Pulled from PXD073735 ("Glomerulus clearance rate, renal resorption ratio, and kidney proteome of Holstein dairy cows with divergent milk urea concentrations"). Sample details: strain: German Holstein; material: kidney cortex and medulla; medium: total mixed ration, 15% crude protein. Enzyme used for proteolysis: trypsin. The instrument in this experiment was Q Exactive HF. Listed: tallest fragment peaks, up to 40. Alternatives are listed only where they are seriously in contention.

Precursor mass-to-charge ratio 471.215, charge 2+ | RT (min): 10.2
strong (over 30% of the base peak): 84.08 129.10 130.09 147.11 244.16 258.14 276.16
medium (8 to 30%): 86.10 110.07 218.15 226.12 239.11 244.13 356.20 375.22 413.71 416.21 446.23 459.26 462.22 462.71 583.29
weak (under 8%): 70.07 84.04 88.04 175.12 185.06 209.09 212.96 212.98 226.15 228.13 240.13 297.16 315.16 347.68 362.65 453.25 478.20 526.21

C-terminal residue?
It is lysine (K).

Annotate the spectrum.
147.11 y1 +K; 276.16 y2 +E; 375.22 y3 +V; 526.21 y4 +C(+47.98); 244.13 b2 +DK; 315.16 b3 +A; 416.21 b4 +T; 129.10 y1-H2O; 130.09 y1-NH3; 258.14 y2-H2O; 226.12 b2-H2O; 297.16 b3-H2O; 88.04 a1; 84.04 E-H2O immonium; 84.08 K-NH3 immonium

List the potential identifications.
DKATC(+47.98)VEK
Confidence: 0.90